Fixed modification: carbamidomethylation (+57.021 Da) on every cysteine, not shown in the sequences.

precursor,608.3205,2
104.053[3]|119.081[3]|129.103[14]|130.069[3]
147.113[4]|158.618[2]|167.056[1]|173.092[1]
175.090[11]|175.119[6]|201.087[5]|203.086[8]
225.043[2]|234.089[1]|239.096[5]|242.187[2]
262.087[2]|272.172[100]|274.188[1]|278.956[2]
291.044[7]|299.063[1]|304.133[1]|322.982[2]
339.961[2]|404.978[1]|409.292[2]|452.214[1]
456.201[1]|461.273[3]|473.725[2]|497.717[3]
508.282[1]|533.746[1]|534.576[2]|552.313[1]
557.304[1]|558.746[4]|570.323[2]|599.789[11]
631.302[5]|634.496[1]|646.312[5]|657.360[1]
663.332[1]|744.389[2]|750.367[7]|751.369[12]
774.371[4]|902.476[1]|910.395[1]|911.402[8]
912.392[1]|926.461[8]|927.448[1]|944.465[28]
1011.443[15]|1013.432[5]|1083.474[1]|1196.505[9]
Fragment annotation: 175.12 = y1 | 272.17 = y2 | 646.31 = y6 | 774.37 = y7 | 902.48 = y8 | 508.28 = y9^2+ | 201.09 = b2 | 570.32 = b5 | 657.36 = b6 | 944.47 = b9 | 552.31 = b5-18 | 926.46 = b9-18 | 927.45 = b9-17 | 173.09 = a2 | 242.19 = int LK
Ranking:
1) EALKQSATDPR | very strong, 99%
Mods: none | Elemental formula: C50H86N16O19 | Calculated mass: 1214.6255 Da | Mass error: +0.8 ppm | Matched intensity: 48% | Cleavages seen: 7 of 10 | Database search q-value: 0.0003 | From protein: DNA replication licensing factor MCM4 (MCM4, P33991) | Protein positions: 767-777 | Precursor neutral mass: 1214.626 Da

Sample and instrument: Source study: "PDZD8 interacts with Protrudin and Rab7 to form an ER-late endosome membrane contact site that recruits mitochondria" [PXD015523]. Source species: Homo sapiens. Conditions of this sample: strain: HCT116; material: cells; treatment: DSP crosslinking; extract: immunoprecipitation, on-bead tryptic digest. Digestion enzyme: trypsin. Acquisition instrument: Q Exactive Plus. The peak lists were processed by MaxQuant, which moves fragments of known charge to their 1+ m/z.